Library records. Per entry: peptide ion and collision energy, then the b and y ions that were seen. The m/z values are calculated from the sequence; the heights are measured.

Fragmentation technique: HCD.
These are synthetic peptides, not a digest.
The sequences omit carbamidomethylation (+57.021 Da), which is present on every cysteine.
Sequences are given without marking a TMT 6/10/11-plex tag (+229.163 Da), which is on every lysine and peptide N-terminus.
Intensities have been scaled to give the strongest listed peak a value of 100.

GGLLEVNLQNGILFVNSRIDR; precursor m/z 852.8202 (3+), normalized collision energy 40
175.119 : 45 y1
287.192 : 7 b1
290.146 : 4 y2
344.213 : 10 b2
380.707 : 2 y6^2
403.230 : 4 y3
457.297 : 34 b3
503.775 : 4 y8^2
560.317 : 6 y9^2
570.381 : 40 b4
645.370 : 5 y11^2
699.424 : 100 b5
702.391 : 4 y12^2
760.406 : 2 y6
766.421 : 3 y13^2
798.492 : 36 b6
822.963 : 3 y14^2
859.474 : 2 y7
912.535 : 56 b7
929.518 : 6 y16^2
1006.543 : 4 y8
1025.619 : 13 b8
1050.582 : 2 y18^2
1077.615 : 6 b18^2
1119.627 : 5 y9
1135.634 : 2 y20^2
1153.678 : 5 b9
1191.671 : 8 b20^2
1267.721 : 2 b10
1324.742 : 5 b11

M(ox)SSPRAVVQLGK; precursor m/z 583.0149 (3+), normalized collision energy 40
217.152 : 1 y2^2
273.694 : 1 y3^2
337.724 : 1 y4^2
376.276 : 23 y1
377.206 : 5 b1
402.715 : 6 b5^2
433.297 : 100 y2
438.234 : 1 b6^2
464.238 : 2 b2
487.768 : 1 b7^2
546.381 : 69 y3
550.361 : 4 y8^2
551.270 : 13 b3
598.887 : 37 y9^2
642.404 : 87 y10^2
674.440 : 49 y4
685.919 : 67 y11^2
773.508 : 35 y5
872.577 : 11 y6
943.614 : 14 y7

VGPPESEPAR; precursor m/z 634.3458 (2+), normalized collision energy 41
175.119 : 68 y1
246.156 : 3 y2
329.239 : 61 b1
343.209 : 100 y3
386.260 : 58 b2
441.719 : 4 y8^2
472.251 : 5 y4
483.313 : 12 b3
559.283 : 40 y5
688.326 : 4 y6
709.408 : 26 b5
785.379 : 21 y7
796.440 : 21 b6
882.432 : 29 y8
925.483 : 35 b7
939.453 : 70 y9
1022.536 : 2 b8

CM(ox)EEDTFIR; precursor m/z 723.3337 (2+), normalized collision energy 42
175.119 : 100 y1
288.203 : 8 y2
390.201 : 28 b1
435.271 : 9 y3
536.319 : 92 y4
537.236 : 2 b2
651.346 : 13 y5
666.279 : 3 b3
780.389 : 7 y6
909.431 : 6 y7
910.348 : 5 b5
1011.396 : 4 b6

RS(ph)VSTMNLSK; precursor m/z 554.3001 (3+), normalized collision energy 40
193.639 : 9 b1^2
277.138 : 28 b2^2
326.673 : 4 b3^2
370.189 : 3 b4^2
376.276 : 50 y1
386.271 : 7 b1
463.308 : 100 y2
543.254 : 16 b7^2
554.815 : 18 y8^2
576.392 : 30 y3
690.435 : 23 y4
821.475 : 7 y5
922.523 : 4 y6
1009.555 : 2 y7